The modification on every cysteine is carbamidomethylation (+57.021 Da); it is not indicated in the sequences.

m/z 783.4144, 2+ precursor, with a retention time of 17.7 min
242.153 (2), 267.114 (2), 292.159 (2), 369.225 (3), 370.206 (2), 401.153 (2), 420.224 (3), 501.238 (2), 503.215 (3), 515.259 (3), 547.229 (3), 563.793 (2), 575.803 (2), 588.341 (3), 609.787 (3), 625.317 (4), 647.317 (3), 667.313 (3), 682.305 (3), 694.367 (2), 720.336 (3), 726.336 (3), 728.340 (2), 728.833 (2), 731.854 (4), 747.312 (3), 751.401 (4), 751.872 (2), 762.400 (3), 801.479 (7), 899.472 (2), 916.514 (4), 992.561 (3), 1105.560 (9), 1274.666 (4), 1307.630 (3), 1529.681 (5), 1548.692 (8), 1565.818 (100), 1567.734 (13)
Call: YKQETDQLVSNLK
Estimated probability: 0.90
Also possible: n/a
Mods: none; Elemental formula: C68H112N18O24; Calculated mass: 1564.8097 Da; Mass error: +2.9 ppm; Matched intensity: 54%; Backbone bonds with an ion: 5 of 12; Source protein: Unconventional myosin-Va (Myo5a, Q99104); Position in protein: 1016-1028; Taxon: Mus musculus; Order not shown by the fragments: Y1-K2, E4-T5, Q7-V9, S10-K13
Peak assignments:
242.153 2 ?
267.114 2 ?
292.159 2 ?
369.225 3 ?
370.206 2 ?
401.153 2 ?
420.224 3 b3
501.238 2 ?
503.215 3 ?
515.259 3 ?
547.229 3 ?
563.793 2 ?
575.803 2 ?
588.341 3 ?
609.787 3 ?
625.317 4 ?
647.317 3 ?
667.313 3 ?
682.305 3 ?
694.367 2 ?
720.336 3 ?
726.336 3 ?
728.340 2 ?
728.833 2 ?
731.854 4 ?
747.312 3 ?
751.401 4 ?
751.872 2 ?
762.400 3 ?
801.479 7 y7
899.472 2 ?
916.514 4 y8
992.561 3 ?
1105.560 9 b9
1274.666 4 y11
1307.630 3 ?
1529.681 5 ?
1548.692 8 ?
1565.818 100 precursor
1567.734 13 ?

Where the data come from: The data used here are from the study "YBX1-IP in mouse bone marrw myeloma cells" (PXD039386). Species of origin: Mus musculus. Proteins interacting with YBX1 were immunoprecipitated from total lysate of mouse bone marrow myeloma cells using a YBX1 antibody and identified by mass spectrometry. Experimental condition: material: bone marrow myeloma cells; treatment: immunoprecipitation with anti-YBX1 antibody; extract: YBX1 immunoprecipitate, in-gel trypsin digest. Digested with trypsin. Mass spectrometer Q Exactive HF, fragmentation CID.